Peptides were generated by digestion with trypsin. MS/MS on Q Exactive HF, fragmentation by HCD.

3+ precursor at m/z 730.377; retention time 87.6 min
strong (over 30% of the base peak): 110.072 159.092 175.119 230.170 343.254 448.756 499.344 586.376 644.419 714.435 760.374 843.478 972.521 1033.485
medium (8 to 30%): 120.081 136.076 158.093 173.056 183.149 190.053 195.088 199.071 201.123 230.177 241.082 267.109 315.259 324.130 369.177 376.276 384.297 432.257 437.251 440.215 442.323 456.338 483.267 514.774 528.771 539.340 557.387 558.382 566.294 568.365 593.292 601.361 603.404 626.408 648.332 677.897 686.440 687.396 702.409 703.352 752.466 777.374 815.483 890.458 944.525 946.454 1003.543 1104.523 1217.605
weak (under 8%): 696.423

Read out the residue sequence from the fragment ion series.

Taking the precursor at m/z 730.377 with its charge of 3+, we get a neutral mass of 2188.109 Da.

The y-ion series, read from the C-terminus, with a start of 19.018 (water plus a proton):
y1 175.119: +156.101 = R
y3 437.251: +262.132 = a gap that may be V + Y (this step gives no order)
y4 566.294: +129.043 = E
y5 703.352: +137.058 = H
y6 760.374: +57.022 = G
y7 946.454: +186.080 = W
y8 1033.485: +87.031 = S
y9 1104.523: +71.038 = A
y10 1217.605: +113.082 = L/I
Remainder from the last y ion to MH+: 971.51 = a gap, not read here

b ions in order from the N-terminus, measured from a proton (1.007):
b1 343.254: +342.247 = L/I with the terminal +229.16
b2 442.323: +99.069 = V
b3 499.344: +57.021 = G
b4 586.376: +87.032 = S
b5 714.435: +128.059 = Q
b6 843.478: +129.043 = E
b7 972.521: +129.043 = E

Reading, N- to C-terminus: [TMT6plex]-LVGSQEELASWGHE[262.132 Da]R (unresolved stretches are given as masses). I and L are not distinguished.

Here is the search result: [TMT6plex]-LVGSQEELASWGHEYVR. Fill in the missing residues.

YV accounts for the 262.132 gap (calc. 262.132).
The whole peptide comes to 2188.112 Da, against 2188.109 measured.

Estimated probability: 0.99
Labelled peaks: Imm-H 110.072, Imm-Y 136.076, y1-17 158.093, Imm-W 159.092, y1 175.119, int(GH) 195.088, whole tag 230.170, int(HE) 267.109, a1 315.259, int(GHE) 324.130, b1 343.254, y3 437.251, b2 442.323, b3 499.344, a4 558.382, y4 566.294, b4-18 568.365, b4 586.376, a5 686.440, b5-18 696.423, y5 703.352, b5 714.435, y6 760.374, a6 815.483, b6 843.478, a7 944.525, y7 946.454, b7 972.521, y8 1033.485, y9 1104.523, y10 1217.605